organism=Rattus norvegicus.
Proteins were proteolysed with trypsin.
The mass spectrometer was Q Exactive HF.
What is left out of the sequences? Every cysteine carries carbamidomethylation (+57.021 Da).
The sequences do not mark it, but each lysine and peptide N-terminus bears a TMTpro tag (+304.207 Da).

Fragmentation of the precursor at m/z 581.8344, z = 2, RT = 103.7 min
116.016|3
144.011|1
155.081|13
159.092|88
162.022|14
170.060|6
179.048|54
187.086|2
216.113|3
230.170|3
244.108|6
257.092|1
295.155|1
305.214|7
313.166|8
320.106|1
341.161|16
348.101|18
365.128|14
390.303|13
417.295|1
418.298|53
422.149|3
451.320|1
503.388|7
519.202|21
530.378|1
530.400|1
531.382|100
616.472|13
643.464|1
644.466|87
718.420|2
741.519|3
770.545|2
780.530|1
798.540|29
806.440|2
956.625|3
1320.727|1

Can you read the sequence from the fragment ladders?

The 2+ precursor ion, m/z 581.8344, has neutral mass 1161.654 Da.

Reading from the C-terminal end, the y series starts at water plus a proton (19.018):
y1 179.048: +160.030 = C(+57.02)
y2 365.128: +186.080 = W
y3 422.149: +57.021 = G
y4 519.202: +97.053 = P
End of the y ladder to MH+: 643.46 = an open gap

In the b series, reading runs from the N-terminus and begins at a proton (1.007):
b1 418.298: +417.291 = L/I with the terminal +304.21
b2 531.382: +113.084 = L/I
b3 644.466: +113.084 = L/I
b4 741.519: +97.053 = P
b5 798.540: +57.021 = G
End of the b ladder to MH+ - H2O: 346.11 = a gap (could be C(+57.02) + W, in either order)

The spectrum matches LLLPGWC, whose calculated mass is 1161.654 Da. Telling L from I takes more than these masses.

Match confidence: 99%
Assigned peaks:
| m/z | ion |
|---|---|
| 531.382 | b2 |
| 159.092 | immonium W |
| 644.466 | b3 |
| 179.048 | y1 |
| 418.298 | b1 |
| 798.540 | b5 |
| 519.202 | y4 |
| 341.161 | int(PGW) |
| 365.128 | y2 |
| 390.303 | a1 |
| 155.081 | int(PG) |
| 616.472 | a3 |
| 503.388 | a2 |
| 305.214 | intact tag |
| 244.108 | int(GW) |
| 422.149 | y3 |
| 216.113 | int(GW-CO) |
| 741.519 | b4 |
| 770.545 | a5 |
| 780.530 | b5-H2O |